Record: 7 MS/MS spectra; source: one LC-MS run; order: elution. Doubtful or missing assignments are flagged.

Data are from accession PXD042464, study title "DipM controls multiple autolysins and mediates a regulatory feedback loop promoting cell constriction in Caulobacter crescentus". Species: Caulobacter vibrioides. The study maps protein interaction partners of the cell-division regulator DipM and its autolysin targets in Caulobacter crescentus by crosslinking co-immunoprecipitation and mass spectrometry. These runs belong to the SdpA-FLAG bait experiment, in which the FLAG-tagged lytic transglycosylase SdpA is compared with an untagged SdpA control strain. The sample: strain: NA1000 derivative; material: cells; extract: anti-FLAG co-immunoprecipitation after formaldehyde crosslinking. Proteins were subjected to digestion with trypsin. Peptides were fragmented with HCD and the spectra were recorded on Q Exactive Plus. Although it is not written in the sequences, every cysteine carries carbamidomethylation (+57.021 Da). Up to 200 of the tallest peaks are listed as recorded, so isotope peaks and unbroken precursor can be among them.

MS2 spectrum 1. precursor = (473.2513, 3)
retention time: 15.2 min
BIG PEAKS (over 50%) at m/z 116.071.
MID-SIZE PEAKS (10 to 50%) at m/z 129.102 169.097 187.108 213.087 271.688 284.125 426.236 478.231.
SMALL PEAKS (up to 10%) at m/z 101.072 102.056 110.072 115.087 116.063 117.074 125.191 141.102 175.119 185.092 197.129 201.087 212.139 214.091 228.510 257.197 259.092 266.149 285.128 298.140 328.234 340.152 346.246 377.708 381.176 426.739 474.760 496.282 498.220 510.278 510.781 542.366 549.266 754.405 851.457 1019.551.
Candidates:
* KKPAEEAPPAPDAP - fairly high, 90%
Elemental formula: C63H100N16O21
Calculated mass: 1416.7249 Da
Precursor error: +5.1 ppm
Backbone bonds with an ion: 6 of 13
Order not fixed by the main ion series: P3-A7, P9-A10, P11-D12
What each peak is: imm(E) 102.06, y1 116.07, y1 isotope 117.07, b2(2+) 129.10, y2-H2O 169.10, internal PD-CO 185.09, y2 187.11, internal AE 201.09, internal PD 213.09, internal PD isotope 214.09, b2 257.20, internal EE 259.09, internal APP 266.15, y3-H2O 284.13, y3-H2O isotope 285.13, internal PAE 298.14, b7(2+) 377.71, y4-H2O 381.18, b8(2+) 426.24, b8(2+) isotope 426.74, internal PPAPD 478.23, internal PAEEA 498.22, b10(2+) 510.28, b10(2+) isotope 510.78, y6-H2O 549.27, b7 754.41, b8 851.46, b10 1019.55

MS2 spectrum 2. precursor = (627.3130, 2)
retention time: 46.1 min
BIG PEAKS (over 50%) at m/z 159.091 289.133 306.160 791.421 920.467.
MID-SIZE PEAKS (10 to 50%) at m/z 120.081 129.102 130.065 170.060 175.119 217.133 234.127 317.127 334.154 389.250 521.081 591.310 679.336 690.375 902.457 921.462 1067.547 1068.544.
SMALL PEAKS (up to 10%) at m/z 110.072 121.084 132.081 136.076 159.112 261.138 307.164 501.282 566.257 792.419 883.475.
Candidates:
* WFETVSDLTR - high, 99%
Elemental formula: C57H84N14O18
Calculated mass: 1252.6088 Da
Precursor error: +2.1 ppm
Backbone bonds with an ion: 7 of 9
Order not fixed by the main ion series: S6-D7, L8-T9
What each peak is: imm(F) 120.08, imm(F) isotope 121.08, imm(W) 159.09, y1 175.12, a2 306.16, a2 isotope 307.16, b2 334.15, y3 389.25, y5 591.31, y6 690.38, y7 791.42, y7 isotope 792.42, y8-H2O 902.46, y8 920.47, y9 1067.55, y9 isotope 1068.54

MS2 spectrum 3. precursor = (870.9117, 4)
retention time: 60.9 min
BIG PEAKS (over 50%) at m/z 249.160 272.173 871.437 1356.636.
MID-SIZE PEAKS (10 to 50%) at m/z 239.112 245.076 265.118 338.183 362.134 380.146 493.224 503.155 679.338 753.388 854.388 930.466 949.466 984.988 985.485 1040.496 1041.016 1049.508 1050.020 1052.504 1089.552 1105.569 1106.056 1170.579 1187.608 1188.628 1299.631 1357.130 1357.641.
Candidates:
* IYDTYIDEEELQACDHTILEICNKLEPR - low, 60%
* something unlisted - low, 40%
What each peak is: internal DE 245.08, a2 249.16, internal TY 265.12, y2 272.17, internal YDT-H2O 362.13, internal YDT 380.15, b4 493.22, y15(2+) 949.47, y16(2+) 984.99, y16(2+) isotope 985.49, y17-NH3(2+) 1040.50, y18(2+) 1105.57, y22(2+) 1356.64, y22(2+) isotope 1357.13, y22(2+) 2nd isotope 1357.64
Likely interfering peptide: THVNSLTPSDITSAVDDIVENTKR, 3+, precursor 871.45. Ions: b2 239.11, b3 338.18, b7 753.39, b10 1052.50, y9 1089.55, y10 1188.63

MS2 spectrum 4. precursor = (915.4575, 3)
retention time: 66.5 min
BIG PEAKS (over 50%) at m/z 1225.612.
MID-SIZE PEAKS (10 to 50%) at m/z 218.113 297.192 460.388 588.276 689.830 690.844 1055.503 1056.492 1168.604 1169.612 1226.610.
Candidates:
* GMGWRPQIELGPGITNTYAHFLSAQ - low, 60%
* something unlisted - low, 40%
What each peak is: y2 218.11, b5 588.28, b9 1055.50, b10 1168.60, b10 isotope 1169.61, b11 1225.61, b11 isotope 1226.61

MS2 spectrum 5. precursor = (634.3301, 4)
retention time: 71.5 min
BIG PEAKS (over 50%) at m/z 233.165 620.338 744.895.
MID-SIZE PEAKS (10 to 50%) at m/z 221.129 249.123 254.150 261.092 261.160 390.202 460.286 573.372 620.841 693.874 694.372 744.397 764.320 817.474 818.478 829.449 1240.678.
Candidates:
* LFEMENIGLTFTEDALHQVAKK - fairly high, 90%
Elemental formula: C114H180N28O35S
Calculated mass: 2533.2887 Da
Precursor error: +1.0 ppm
Backbone bonds with an ion: 7 of 21
Order not fixed by the main ion series: L1-F2, M4-I7, G8-L9, T12-H17, Q18-K22
What each peak is: internal TF-CO 221.13, a2 233.17, internal TF 249.12, internal EM 261.09, b2 261.16, b3 390.20, y5 573.37, y11(2+) 620.34, y11(2+) isotope 620.84, y12(2+) 693.87, y12(2+) isotope 694.37, y13(2+) 744.40, y15(2+) 829.45

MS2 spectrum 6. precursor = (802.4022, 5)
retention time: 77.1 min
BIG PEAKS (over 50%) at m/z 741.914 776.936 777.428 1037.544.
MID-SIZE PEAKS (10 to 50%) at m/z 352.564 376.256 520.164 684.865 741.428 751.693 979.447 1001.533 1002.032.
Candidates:
* M[+15.9949]IAWFGGAEPVTAEGAM[+15.9949]ALASAYQAIGQNPQATDLIRR - low, 60%
* something unlisted - low, 40%
What each peak is: y12(2+) 684.87, y14(2+) 776.94, b9 979.45, y18(2+) 1001.53, y18(2+) isotope 1002.03

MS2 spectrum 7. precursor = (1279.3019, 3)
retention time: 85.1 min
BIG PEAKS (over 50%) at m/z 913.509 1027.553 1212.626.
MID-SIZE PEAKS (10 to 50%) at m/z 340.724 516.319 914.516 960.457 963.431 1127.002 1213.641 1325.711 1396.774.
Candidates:
* MIAWFGGAEPVTAEGAM[+15.9949]ALASAYQAIGQNPQATDLIR - low, 55%
* something unlisted - low, 45%
What each peak is: y4 516.32, y8 913.51, y8 isotope 914.52, b9 963.43, y9 1027.55, y11 1212.63, y12 1325.71, y13 1396.77